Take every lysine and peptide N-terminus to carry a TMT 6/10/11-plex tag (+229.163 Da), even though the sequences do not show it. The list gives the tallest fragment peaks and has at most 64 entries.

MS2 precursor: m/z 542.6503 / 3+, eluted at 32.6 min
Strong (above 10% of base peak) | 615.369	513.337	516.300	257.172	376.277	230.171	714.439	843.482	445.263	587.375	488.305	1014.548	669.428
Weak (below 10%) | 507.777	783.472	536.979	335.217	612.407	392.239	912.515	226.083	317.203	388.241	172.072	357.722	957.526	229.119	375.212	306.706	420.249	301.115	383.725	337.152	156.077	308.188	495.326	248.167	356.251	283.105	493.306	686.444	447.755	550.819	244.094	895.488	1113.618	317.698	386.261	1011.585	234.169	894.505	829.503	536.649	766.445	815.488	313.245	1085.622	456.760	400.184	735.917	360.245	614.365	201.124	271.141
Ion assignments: y(1) +K = 376.277; y(2) +H = 513.337; y(2)^2 = 257.172; y(3) +V = 612.407; y(3)^2 = 306.706; y(4) +G = 669.428; y(4)^2 = 335.217; y(5) +N = 783.472; y(5)^2 = 392.239; y(6) +E = 912.515; y(6)^2 = 456.760; y(7) +V = 1011.585; b(1) +S = 317.203; b(2) +A = 388.241; b(3) +G = 445.263; b(4) +A = 516.300; b(5) +V = 615.369; b(6) +V = 714.439; b(7) +E = 843.482; b(8) +N = 957.526; b(9) +G = 1014.548; b(10) +V = 1113.618; y(2)-H2O = 495.326; y(5)-NH3 = 766.445; y(5)-NH3^2 = 383.725; y(6)-H2O = 894.505; y(6)-NH3 = 895.488; y(6)-H2O^2 = 447.755; a(2) = 360.245; a(4) = 488.305; a(5) = 587.375; a(6) = 686.444; a(7) = 815.488; a(10) = 1085.622; precursor-H2O^3 = 536.649; precursor-NH3^3 = 536.979; internal NG = 172.072; internal VE-CO = 201.124; internal EN-H2O = 226.083; internal VE = 229.119; internal EN = 244.094; internal NGV = 271.141; internal ENG-H2O = 283.105; internal ENG = 301.115; internal VENG = 400.184; whole tag = 230.171
Top hit: SAGAVVENGVHK (0.99)
Molecular formula: C65[13C]8H122N18[15N]2O21
Monoisotopic mass: 1624.9302 Da
Bonds covered: 11 of 11
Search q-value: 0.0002
Precursor neutral mass: 1624.929 Da
Order taken from the database: none

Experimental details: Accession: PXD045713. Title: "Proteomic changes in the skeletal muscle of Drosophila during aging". Organism of origin: Drosophila melanogaster. Sample details: run type: fraction series; strain: w1118; material: thorax (skeletal muscle), male; mixed conditions: age 1 week and 8 weeks; fraction: 15. The protein sample was treated with trypsin for digestion. Instrument: Orbitrap Fusion (fragmentation by HCD).